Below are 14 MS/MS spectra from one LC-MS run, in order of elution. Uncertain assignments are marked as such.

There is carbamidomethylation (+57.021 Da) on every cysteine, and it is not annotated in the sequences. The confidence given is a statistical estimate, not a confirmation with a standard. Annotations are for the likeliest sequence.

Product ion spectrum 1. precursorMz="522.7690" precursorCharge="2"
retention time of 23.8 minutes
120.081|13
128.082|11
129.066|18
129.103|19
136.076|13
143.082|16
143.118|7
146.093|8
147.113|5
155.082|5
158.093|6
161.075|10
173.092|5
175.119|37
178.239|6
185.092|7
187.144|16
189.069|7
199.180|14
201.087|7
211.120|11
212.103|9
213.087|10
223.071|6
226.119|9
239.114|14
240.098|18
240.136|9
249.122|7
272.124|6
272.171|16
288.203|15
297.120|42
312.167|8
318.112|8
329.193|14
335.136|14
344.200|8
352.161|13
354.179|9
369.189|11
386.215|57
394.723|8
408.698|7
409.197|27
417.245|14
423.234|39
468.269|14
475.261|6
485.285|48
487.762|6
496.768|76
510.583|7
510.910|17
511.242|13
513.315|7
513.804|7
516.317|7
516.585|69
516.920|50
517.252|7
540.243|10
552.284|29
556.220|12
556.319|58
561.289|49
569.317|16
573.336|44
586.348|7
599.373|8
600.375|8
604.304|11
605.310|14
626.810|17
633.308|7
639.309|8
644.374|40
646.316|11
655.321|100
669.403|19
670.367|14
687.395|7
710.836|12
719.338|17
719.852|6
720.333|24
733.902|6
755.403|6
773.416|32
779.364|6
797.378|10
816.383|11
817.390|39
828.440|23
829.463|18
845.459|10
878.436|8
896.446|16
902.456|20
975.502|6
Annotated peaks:
b(2) 143.082
y(1)-NH3 158.093
y(1) 175.119
b(3) 272.124
y(2) 288.203
y(3) 417.245
y(4) 516.317
y(5) 573.336
y(6) 644.374
y(7)-H2O 755.403
y(7) 773.416
y(8) 902.456
Rank 1: AAEEAGVEIR
P(correct): 99%
Share of listed intensity explained: 14%; Measured neutral mass: 1043.523 Da
Probable co-eluting peptide: EKPQQGEVIAVGPGR (3+), giving y(3) 329.193, y(4) 386.215, y(5) 485.285, y(6) 556.319, y(7) 669.403, b(7) 797.378, b(8) 896.446

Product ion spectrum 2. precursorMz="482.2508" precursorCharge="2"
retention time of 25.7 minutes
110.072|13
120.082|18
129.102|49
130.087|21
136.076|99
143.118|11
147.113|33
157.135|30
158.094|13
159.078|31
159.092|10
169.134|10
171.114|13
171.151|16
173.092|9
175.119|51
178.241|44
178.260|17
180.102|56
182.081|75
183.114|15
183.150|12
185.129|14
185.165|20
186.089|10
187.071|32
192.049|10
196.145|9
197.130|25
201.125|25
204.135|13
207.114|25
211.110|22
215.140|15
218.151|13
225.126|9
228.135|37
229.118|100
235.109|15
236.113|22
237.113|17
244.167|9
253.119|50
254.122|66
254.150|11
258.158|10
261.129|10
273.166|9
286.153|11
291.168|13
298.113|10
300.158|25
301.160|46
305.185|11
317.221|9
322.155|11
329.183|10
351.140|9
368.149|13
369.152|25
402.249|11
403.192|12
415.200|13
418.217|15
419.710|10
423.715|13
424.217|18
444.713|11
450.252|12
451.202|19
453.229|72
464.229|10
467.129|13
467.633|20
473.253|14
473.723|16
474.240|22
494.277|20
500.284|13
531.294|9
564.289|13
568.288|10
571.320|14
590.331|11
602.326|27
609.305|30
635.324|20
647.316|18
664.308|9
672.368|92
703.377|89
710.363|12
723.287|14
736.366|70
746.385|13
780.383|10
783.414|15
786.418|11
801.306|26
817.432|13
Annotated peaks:
y(1)-NH3 158.094
y(1) 175.119
b(2)-NH3 211.110
b(2) 228.135
y(2)-CH4SO 258.158
y(2) 322.155
b(3) 329.183
y(7)-H2O++ 423.715
p-CH4SO++ 450.252
y(3) 451.202
p-H2O++ 473.253
y(4)-CH4SO 500.284
y(4) 564.289
y(5)-CH4SO 571.320
y(5) 635.324
y(6)-CH4SO 672.368
y(6) 736.366
Rank 1: VQTAIEM[Oxidation]R
P(correct): 90%
Share of listed intensity explained: 19%; Measured neutral mass: 962.487 Da

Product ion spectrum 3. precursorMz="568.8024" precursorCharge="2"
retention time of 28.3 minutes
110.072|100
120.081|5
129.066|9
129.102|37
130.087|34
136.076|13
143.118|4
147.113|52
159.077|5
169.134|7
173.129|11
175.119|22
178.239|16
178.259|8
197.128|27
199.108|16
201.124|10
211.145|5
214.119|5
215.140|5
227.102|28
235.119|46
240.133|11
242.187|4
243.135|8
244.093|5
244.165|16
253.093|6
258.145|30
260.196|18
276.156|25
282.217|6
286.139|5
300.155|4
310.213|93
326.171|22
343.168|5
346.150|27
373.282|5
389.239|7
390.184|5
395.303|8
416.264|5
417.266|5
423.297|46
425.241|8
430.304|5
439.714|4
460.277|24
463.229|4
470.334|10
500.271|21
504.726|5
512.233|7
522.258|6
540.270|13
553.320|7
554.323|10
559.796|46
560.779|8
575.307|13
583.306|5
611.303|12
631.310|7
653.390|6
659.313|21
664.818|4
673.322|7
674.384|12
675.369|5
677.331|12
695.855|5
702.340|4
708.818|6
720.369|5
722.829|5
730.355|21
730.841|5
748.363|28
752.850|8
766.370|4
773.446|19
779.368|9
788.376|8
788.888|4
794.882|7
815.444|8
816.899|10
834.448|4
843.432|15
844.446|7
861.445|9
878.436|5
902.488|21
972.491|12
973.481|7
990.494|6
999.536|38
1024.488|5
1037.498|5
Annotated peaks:
immonium H 110.072
y(1)-H2O 129.102
y(1)-NH3 130.087
y(1) 147.113
int. PE-CO 199.108
int. LE-CO 215.140
int. PE 227.102
b(2) 235.119
int. LE 243.135
y(2)-H2O 258.145
y(2) 276.156
int. VDA 286.139
int. DAL 300.155
int. PEV 326.171
b(3)-H2O 346.150
y(3) 389.239
int. PEVV 425.241
y(4) 460.277
b(4) 463.229
y(9)++ 500.271
int. PEVVD 540.270
p-H2O++ 559.796
y(5) 575.307
int. PEVVDA 611.303
b(6)-H2O 659.313
b(6) 677.331
a(7) 720.369
b(7)-H2O 730.355
b(7) 748.363
y(7) 773.446
b(8)-H2O 843.432
b(8) 861.445
y(8) 902.488
b(9)-H2O 972.491
b(9) 990.494
y(9) 999.536
Rank 1: HPEVVDALEK
P(correct): 99%
Share of listed intensity explained: 57%; Measured neutral mass: 1135.590 Da

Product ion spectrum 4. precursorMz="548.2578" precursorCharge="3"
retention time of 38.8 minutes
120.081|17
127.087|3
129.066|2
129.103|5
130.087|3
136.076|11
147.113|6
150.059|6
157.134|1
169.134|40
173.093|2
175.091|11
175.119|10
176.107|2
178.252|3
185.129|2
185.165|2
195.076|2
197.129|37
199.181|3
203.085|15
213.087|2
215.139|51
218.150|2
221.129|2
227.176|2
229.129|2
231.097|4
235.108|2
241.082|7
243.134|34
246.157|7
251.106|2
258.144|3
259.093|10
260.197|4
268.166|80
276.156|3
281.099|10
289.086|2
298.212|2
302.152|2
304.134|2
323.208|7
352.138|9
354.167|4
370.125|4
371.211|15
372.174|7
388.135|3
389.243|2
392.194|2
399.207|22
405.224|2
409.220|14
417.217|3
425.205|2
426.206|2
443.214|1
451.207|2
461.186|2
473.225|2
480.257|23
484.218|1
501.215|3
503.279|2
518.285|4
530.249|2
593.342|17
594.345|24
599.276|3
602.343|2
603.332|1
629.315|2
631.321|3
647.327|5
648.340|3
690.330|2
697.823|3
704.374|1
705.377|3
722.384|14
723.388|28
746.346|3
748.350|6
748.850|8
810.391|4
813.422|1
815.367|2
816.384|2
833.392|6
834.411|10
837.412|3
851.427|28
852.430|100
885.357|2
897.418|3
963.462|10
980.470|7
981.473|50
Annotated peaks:
immonium F 120.081
y(1)-H2O 129.103
y(1)-NH3 130.087
immonium Y 136.076
y(1) 147.113
a(2) 221.129
y(2)-H2O 258.144
y(2) 276.156
y(3) 389.243
b(3) 405.224
y(4) 518.285
y(5)-H2O 629.315
b(5) 631.321
y(5) 647.327
y(11)++ 697.823
b(6) 746.346
y(12)++ 748.350
y(12)++ isotope 748.850
y(6) 810.391
b(7)-H2O 815.367
b(7) 833.392
y(7) 897.418
Rank 1: FTRPEDSYEELEK
P(correct): 90%
Share of listed intensity explained: 11%; Measured neutral mass: 1641.752 Da
Probable co-eluting peptide: IEEELAYAR (2+), giving y(1) 175.119, b(2) 243.134, y(2) 246.157, b(3) 372.174, y(3) 409.220, y(4) 480.257, y(5) 593.342, y(6) 722.384, y(7) 851.427, y(8) 980.470

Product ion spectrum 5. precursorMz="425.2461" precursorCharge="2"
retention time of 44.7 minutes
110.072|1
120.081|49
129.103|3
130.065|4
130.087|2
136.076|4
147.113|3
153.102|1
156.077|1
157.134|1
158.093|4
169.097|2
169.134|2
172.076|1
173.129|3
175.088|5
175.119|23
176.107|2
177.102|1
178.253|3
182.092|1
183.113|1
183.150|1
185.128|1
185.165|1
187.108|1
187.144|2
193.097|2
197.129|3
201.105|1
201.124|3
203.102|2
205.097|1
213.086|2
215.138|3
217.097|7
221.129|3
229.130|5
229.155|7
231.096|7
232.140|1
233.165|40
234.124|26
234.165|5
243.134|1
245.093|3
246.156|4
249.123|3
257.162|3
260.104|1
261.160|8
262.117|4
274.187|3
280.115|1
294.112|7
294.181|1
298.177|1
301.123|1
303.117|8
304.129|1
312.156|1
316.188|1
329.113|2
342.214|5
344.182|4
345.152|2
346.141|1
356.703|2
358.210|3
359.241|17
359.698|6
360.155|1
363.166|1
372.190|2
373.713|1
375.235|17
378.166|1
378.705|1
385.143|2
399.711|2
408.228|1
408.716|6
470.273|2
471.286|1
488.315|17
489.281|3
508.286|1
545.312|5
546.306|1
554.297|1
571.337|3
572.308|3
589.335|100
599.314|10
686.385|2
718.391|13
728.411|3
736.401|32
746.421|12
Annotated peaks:
immonium F 120.081
int. LA-CO 157.134
y(1)-NH3 158.093
y(1) 175.119
int. LA 185.128
int. TE-CO 203.102
int. TE-H2O 213.086
int. EL-CO 215.138
int. FT-CO 221.129
y(2)-NH3 229.130
int. TE 231.096
a(2) 233.165
int. EL 243.134
y(2) 246.156
int. FT 249.123
b(2) 261.160
y(3)-NH3 342.214
int. TEL 344.182
y(3) 359.241
y(6)-H2O++ 359.698
int. FTE-H2O 360.155
int. FTE 378.166
y(4)-H2O 470.273
y(5)-NH3 572.308
y(5) 589.335
y(6)-H2O 718.391
y(6) 736.401
Rank 1: LFTELAR
P(correct): 95%
Share of listed intensity explained: 58%; Measured neutral mass: 848.478 Da

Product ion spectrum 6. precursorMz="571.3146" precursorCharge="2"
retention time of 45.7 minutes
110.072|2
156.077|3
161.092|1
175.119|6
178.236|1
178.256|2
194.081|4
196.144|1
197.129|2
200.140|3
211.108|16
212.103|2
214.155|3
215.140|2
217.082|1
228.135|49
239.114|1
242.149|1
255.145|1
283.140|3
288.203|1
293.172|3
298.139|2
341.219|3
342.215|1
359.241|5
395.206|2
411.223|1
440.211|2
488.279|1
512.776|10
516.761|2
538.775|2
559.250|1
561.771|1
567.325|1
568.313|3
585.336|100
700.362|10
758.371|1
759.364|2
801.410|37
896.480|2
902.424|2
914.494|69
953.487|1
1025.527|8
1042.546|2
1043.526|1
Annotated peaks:
y(1) 175.119
int. IT-H2O 197.129
a(2) 200.140
b(2)-NH3 211.108
int. QI-CO 214.155
int. IT 215.140
int. TD 217.082
b(2) 228.135
int. QI 242.149
y(2) 288.203
y(5)++ 293.172
int. PEA 298.139
b(3) 341.219
y(3)-NH3 342.215
y(3) 359.241
int. PEAL 411.223
y(4) 488.279
y(9)-H2O++ 512.776
y(5)-H2O 567.325
y(5)-NH3 568.313
y(5) 585.336
y(6) 700.362
y(7) 801.410
y(8)-H2O 896.480
y(8) 914.494
y(9)-NH3 1025.527
y(9) 1042.546
Rank 1: VQITDPEALR
P(correct): 99%
Share of listed intensity explained: 90%; Measured neutral mass: 1140.615 Da

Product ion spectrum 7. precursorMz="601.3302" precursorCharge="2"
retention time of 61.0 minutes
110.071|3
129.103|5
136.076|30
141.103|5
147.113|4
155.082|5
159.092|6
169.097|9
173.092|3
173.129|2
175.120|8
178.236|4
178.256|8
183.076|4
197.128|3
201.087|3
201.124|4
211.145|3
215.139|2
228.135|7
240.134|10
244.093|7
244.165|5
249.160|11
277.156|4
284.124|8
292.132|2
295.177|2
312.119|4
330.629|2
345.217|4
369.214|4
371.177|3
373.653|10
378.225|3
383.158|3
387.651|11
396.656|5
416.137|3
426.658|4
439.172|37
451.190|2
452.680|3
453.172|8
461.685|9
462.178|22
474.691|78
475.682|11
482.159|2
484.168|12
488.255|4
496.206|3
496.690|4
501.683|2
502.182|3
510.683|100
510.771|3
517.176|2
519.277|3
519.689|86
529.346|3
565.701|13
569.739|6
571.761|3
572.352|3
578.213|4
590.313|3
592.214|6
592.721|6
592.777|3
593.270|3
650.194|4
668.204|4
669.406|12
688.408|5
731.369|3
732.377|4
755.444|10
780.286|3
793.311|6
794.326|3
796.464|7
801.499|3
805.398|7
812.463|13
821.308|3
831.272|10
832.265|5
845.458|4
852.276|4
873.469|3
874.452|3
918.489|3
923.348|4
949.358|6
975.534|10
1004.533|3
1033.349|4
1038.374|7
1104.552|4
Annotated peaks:
y(1)-H2O 129.103
immonium Y 136.076
y(1) 147.113
y(2) 244.165
a(2) 249.160
b(2) 277.156
b(6) 731.369
y(7) 796.464
Rank 1: LYEPDILNPK
P(correct): 55%
Runners-up: EAEAILMVTPK (10%)
More than one peptide fits the precursor and some of the fragments.
Measured neutral mass: 1200.646 Da
Probable co-eluting peptide: LNYGPEGLAIR (2+), giving y(1) 175.120, b(2) 228.135, y(5) 529.346, y(7) 755.444, y(8) 812.463, y(9) 975.534

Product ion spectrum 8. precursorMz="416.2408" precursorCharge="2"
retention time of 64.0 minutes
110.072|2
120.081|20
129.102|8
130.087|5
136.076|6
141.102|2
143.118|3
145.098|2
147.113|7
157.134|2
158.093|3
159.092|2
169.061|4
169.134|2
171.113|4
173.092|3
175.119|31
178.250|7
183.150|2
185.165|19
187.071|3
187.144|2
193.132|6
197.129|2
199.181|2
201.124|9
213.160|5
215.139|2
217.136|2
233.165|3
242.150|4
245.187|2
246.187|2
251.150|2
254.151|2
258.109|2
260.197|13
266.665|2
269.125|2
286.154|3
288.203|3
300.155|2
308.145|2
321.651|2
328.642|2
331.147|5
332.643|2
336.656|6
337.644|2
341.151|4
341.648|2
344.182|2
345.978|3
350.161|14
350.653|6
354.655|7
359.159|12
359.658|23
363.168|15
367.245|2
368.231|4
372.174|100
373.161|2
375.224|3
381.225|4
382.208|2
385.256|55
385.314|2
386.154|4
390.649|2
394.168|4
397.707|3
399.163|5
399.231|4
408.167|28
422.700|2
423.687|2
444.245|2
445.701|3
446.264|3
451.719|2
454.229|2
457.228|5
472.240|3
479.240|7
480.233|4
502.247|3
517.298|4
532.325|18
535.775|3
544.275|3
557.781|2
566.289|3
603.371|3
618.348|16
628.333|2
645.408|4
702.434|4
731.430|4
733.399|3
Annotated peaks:
immonium F 120.081
y(1)-NH3 158.093
b(2)-H2O 169.061
y(1) 175.119
b(2) 187.071
y(4)++ 266.665
y(2) 288.203
b(3) 300.155
y(3)-H2O 367.245
y(3)-NH3 368.231
y(3) 385.256
y(4) 532.325
b(5) 544.275
y(5) 645.408
y(6) 702.434
Rank 1: EGLFPLR
P(correct): 99%
Share of listed intensity explained: 24%; Measured neutral mass: 830.467 Da

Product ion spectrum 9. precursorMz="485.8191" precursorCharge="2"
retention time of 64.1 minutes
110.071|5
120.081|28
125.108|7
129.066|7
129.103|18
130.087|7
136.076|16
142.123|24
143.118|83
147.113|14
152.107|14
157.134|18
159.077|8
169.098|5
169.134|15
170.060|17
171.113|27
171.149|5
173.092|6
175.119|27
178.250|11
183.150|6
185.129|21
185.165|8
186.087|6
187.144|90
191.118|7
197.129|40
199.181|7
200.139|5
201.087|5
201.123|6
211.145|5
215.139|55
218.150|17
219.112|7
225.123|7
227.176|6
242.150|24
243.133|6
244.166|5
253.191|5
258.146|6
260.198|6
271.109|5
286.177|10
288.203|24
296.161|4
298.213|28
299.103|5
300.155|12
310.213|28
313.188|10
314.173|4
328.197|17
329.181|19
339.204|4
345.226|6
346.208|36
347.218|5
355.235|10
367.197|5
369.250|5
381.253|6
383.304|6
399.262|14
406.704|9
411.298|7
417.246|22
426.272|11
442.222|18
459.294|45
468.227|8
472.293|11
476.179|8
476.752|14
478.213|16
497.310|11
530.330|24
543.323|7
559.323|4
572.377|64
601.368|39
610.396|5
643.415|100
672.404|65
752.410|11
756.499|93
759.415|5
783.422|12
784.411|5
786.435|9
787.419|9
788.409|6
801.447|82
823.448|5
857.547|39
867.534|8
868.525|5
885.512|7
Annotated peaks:
y(1)-H2O 129.103
y(1)-NH3 130.087
y(1) 147.113
a(2) 187.144
b(2)-H2O 197.129
y(2)-H2O 200.139
y(2)-NH3 201.123
b(2) 215.139
y(2) 218.150
int. TLA 286.177
int. LAL 298.213
b(3)-H2O 310.213
int. IQA 313.188
y(3)-H2O 328.197
y(3)-NH3 329.181
y(3) 346.208
int. LIQ 355.235
b(4)-H2O 381.253
b(4) 399.262
int. LALI 411.298
int. ALIQ 426.272
y(4) 459.294
y(5) 572.377
y(6) 643.415
y(7) 756.499
y(8) 857.547
Rank 1: LTLALIQAK
P(correct): 99%
Share of listed intensity explained: 45%; Measured neutral mass: 969.624 Da
Probable co-eluting peptide: GIEAALELR (2+), giving b(2) 171.113, y(1) 175.119, y(2) 288.203, b(3) 300.155, y(3) 417.246, y(4) 530.330, y(5) 601.368, y(6) 672.404, y(7) 801.447

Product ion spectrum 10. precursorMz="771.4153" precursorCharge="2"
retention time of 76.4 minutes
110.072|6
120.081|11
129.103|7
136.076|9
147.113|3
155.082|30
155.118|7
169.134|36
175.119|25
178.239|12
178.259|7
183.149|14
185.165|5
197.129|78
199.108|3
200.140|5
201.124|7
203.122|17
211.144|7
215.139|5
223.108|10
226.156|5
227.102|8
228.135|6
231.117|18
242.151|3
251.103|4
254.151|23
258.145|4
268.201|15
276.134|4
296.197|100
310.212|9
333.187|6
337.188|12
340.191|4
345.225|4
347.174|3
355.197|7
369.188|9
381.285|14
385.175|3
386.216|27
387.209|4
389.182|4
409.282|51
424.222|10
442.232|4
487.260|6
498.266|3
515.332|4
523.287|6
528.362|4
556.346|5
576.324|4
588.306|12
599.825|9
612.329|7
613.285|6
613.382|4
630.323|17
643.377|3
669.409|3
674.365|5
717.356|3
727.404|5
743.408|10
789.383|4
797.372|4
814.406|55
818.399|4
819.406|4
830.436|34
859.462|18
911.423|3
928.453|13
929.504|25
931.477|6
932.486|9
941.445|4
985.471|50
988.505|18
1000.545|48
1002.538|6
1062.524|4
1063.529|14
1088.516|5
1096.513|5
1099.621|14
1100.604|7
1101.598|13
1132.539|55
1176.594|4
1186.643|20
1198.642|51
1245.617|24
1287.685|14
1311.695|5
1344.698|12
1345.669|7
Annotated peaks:
y(1) 175.119
a(2) 203.122
b(2) 231.117
y(3) 345.225
y(5) 515.332
y(11)++ 599.825
y(8) 859.462
y(9) 988.505
y(10) 1101.598
y(11) 1198.642
Rank 1: VMIPLESEQAVGLR
P(correct): 90%
Share of listed intensity explained: 13%; Measured neutral mass: 1540.816 Da

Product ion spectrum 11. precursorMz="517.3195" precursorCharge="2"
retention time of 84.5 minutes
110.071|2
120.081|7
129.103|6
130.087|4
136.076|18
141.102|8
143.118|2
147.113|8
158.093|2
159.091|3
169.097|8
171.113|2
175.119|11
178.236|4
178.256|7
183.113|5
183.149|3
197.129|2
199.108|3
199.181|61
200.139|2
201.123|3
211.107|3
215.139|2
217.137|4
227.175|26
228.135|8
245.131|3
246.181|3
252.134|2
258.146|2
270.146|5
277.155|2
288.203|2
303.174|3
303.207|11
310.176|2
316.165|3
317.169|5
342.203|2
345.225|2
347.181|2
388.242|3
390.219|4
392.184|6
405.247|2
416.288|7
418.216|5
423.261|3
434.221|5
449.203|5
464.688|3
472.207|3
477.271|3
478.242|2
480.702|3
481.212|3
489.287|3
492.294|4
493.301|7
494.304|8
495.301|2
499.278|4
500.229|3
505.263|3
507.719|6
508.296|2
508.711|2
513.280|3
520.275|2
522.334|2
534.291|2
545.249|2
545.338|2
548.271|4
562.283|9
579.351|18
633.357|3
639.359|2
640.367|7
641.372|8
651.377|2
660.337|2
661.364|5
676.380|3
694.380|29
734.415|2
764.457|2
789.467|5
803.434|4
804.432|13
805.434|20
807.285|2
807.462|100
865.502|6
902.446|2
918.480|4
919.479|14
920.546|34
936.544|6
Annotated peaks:
y(1)-H2O 129.103
y(1)-NH3 130.087
immonium Y 136.076
int. LG-CO 143.118
y(1) 147.113
int. LG 171.113
a(2) 199.181
b(2) 227.175
y(2) 246.181
int. YL 277.155
int. LLD 342.203
int. LDY 392.184
y(4) 416.288
int. DYLG 449.203
int. LLDY 505.263
y(5) 579.351
y(6) 694.380
y(7) 807.462
y(8) 920.546
Rank 1: ILLDYLGVK
P(correct): 99%
Share of listed intensity explained: 49%; Measured neutral mass: 1032.624 Da

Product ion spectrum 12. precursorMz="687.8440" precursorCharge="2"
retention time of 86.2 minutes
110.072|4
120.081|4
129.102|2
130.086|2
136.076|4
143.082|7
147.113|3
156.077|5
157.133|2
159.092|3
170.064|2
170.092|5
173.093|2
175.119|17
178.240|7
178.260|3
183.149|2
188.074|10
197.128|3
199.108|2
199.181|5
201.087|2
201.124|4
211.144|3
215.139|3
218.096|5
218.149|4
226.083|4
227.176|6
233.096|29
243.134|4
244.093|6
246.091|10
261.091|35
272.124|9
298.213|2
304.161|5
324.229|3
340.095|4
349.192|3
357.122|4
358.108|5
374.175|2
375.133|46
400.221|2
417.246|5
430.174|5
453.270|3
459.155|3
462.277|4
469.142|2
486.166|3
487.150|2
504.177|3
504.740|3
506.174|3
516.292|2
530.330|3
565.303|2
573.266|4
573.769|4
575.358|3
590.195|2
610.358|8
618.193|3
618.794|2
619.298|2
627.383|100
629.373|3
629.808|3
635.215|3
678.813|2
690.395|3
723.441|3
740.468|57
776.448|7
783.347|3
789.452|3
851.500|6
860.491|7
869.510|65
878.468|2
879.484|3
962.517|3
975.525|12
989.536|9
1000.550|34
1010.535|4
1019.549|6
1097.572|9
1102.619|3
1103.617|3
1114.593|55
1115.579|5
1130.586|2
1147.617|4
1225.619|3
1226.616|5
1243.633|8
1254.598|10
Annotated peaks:
y(1) 175.119
int. LP-CO 183.149
int. LL-CO 199.181
int. LP 211.144
int. EL-CO 215.139
int. NM-CO 218.096
int. EN-H2O 226.083
int. LL 227.176
a(2) 233.096
int. EL 243.134
int. EN 244.093
int. NM 246.091
b(2) 261.091
y(2) 304.161
int. LPL 324.229
b(3)-H2O 357.122
b(3)-NH3 358.108
int. MEL 374.175
b(3) 375.133
y(3)-NH3 400.221
y(3) 417.246
int. ELPL 453.270
int. ENME 504.177
b(4) 506.174
y(4) 530.330
y(5)-NH3 610.358
b(5)-NH3 618.193
y(5) 627.383
b(5) 635.215
y(6)-NH3 723.441
y(6) 740.468
y(7)-H2O 851.500
y(7) 869.510
y(8) 1000.550
y(9)-NH3 1097.572
y(9) 1114.593
y(10)-H2O 1225.619
y(10)-NH3 1226.616
y(10) 1243.633
Rank 1: MENMELPLLER
P(correct): 99%
Share of listed intensity explained: 71%; Protein: Methyltransferase domain-containing protein (Moth_1645, Q2RHZ2); Location: 1-11; Measured neutral mass: 1373.673 Da
Probable co-eluting peptide: AAELEADVILMAK (2+), giving b(2) 143.082, y(1) 147.113, y(2) 218.149, b(3) 272.124, y(3) 349.192, y(4) 462.277, y(5) 575.358, y(7) 789.452, y(8) 860.491, y(9) 989.536, y(10) 1102.619

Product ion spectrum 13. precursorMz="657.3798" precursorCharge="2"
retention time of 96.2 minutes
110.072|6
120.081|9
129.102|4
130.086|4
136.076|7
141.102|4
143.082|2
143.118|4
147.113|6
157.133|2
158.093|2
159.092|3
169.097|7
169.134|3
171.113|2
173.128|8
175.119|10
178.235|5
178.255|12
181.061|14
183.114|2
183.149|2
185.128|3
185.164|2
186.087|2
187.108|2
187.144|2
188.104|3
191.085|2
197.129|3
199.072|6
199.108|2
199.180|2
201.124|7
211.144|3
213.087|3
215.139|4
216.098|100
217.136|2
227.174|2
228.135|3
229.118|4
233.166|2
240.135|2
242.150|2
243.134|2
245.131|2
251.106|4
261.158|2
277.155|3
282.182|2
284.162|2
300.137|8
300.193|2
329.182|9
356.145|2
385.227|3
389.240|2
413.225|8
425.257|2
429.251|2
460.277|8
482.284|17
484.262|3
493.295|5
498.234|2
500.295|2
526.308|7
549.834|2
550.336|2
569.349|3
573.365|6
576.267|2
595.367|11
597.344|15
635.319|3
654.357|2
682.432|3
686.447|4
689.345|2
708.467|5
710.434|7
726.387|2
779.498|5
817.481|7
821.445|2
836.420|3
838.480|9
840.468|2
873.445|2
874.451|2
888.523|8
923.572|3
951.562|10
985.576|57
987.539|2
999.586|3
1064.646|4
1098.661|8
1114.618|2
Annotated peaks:
y(1)-H2O 129.102
y(1)-NH3 130.086
int. PA-CO 141.102
y(1) 147.113
int. LA-CO 157.133
int. PA 169.097
int. IP-CO 183.149
int. LA 185.128
a(2) 188.104
b(2)-NH3 199.072
int. LL-CO 199.180
int. IP 211.144
int. LE-CO 215.139
b(2) 216.098
int. ML-CO 217.136
int. LL 227.174
int. QI 242.150
int. LE 243.134
int. ML 245.131
int. IPA 282.182
int. PAM 300.137
b(3) 329.182
y(3) 389.240
int. IPAM 413.225
int. AMLL 429.251
y(4) 460.277
y(9)++ 493.295
int. PAMLL 526.308
y(10)++ 549.834
y(10)++ isotope 550.336
y(5) 573.365
int. PAMLLA 597.344
y(6) 686.447
y(7) 817.481
y(8) 888.523
y(9) 985.576
y(10) 1098.661
Rank 1: SQIPAMLLALEK
P(correct): 99%
Share of listed intensity explained: 55%; Measured neutral mass: 1312.745 Da

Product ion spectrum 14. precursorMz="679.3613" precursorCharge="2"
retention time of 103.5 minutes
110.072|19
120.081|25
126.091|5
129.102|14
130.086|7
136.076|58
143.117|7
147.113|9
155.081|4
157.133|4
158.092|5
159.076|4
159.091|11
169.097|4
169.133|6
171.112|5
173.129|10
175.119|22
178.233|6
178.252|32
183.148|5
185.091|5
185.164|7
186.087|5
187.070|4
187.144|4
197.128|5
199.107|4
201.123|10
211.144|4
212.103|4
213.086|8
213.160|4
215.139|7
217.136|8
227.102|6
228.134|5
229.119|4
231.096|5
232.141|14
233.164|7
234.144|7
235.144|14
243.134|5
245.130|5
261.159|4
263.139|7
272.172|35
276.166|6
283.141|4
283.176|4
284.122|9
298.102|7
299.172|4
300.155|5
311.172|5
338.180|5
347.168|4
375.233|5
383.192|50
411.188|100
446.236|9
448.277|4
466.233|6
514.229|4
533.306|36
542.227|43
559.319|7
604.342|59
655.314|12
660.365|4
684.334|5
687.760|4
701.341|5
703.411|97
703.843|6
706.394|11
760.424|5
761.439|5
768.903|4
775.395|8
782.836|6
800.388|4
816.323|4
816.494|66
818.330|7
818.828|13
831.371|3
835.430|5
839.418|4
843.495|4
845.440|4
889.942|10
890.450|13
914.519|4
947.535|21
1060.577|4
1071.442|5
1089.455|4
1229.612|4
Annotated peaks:
int. VA-CO 143.117
a(2) 155.081
y(1)-NH3 158.092
int. GT 159.076
int. VA 171.112
int. TV-CO 173.129
y(1) 175.119
int. IV-CO 185.164
int. AD 187.070
int. TV 201.123
int. IV 213.160
int. LM-CO 217.136
int. VAG 228.134
int. DL 229.119
int. LM 245.130
y(2) 276.166
b(3) 298.102
int. ADL 300.155
y(3) 375.233
a(4) 383.192
b(4) 411.188
a(5) 514.229
y(5) 533.306
b(5) 542.227
y(6) 604.342
b(6) 655.314
y(7) 703.411
y(8) 816.494
y(9) 947.535
Rank 1: [Gln->pyro-Glu]-QADLMIVAGTVTR
P(correct): 99%
Share of listed intensity explained: 52%; Protein: NADH-quinone oxidoreductase subunit B (nuoB, Q2RJU6); Location: 72-84; Measured neutral mass: 1356.708 Da

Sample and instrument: Sample source (organism): Moorella thermoacetica ATCC 39073. The sample: strain: ATCC 39073. The digestion used trypsin. Acquisition: HCD on Orbitrap Fusion Lumos.